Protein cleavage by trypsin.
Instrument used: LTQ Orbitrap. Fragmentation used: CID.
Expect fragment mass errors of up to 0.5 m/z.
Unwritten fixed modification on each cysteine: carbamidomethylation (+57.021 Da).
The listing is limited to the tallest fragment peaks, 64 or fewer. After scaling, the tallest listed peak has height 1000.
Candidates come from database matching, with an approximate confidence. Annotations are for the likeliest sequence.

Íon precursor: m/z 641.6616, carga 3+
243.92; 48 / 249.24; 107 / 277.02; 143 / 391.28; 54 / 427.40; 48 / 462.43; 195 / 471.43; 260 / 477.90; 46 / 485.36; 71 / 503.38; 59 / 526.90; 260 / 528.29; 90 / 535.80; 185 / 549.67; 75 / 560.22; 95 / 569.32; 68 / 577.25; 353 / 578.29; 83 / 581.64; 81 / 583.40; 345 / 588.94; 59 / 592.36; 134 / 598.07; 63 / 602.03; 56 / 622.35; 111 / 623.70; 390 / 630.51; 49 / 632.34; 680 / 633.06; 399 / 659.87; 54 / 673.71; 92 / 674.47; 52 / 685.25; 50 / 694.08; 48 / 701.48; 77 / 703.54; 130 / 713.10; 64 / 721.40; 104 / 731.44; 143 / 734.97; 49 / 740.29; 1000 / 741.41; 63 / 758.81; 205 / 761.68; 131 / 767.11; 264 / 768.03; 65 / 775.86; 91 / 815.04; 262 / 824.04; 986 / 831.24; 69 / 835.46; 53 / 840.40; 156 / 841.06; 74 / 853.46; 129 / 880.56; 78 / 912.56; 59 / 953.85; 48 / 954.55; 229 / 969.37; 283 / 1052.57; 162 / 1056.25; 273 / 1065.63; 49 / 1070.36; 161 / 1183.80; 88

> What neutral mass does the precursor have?
1921.963 Da. Working: subtract the proton mass 1.00728 from the m/z, then multiply by 3.

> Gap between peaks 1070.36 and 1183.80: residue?
It works out to 113.44, which fits leucine or isoleucine (L/I) (residue mass 113.08).

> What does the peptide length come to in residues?
It contains 17 residues.

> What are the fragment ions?
- 391.28: y3
- 462.43: y4
- 577.25: y5
- 740.29: y6
- 853.46: y7
- 954.55: y8
- 477.90: y8^2
- 659.87: y12^2
- 703.54: y13^2
- 824.04: y15^2
- 277.02: b2
- 969.37: b9
- 485.36: b9^2
- 1070.36: b10
- 535.80: b10^2
- 1183.80: b11
- 592.36: b11^2
- 673.71: b12^2
- 731.44: b13^2
- 767.11: b14^2
- 840.40: b15^2
- 560.22: y5-17
- 835.46: y7-18
- 622.35: y11-18^2
- 815.04: y15-18^2
- 1052.57: b10-18
- 583.40: b11-18^2
- 249.24: a2
- 578.29: y5 iso1
- 741.41: y6 iso1

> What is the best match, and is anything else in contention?
YLIQSGHAVTIYDAM(+15.99)PK [secure]

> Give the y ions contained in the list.
y3, y4, y5, y6, y7, y8, y12, y13 and y15.

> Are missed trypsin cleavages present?
None present.

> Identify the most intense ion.
The peak at m/z 740.29 is the ion y6, which here means the last 6 residues (YDAMPK), charge 1+.

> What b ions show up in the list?
b2, b9, b10, b11, b12, b13, b14 and b15.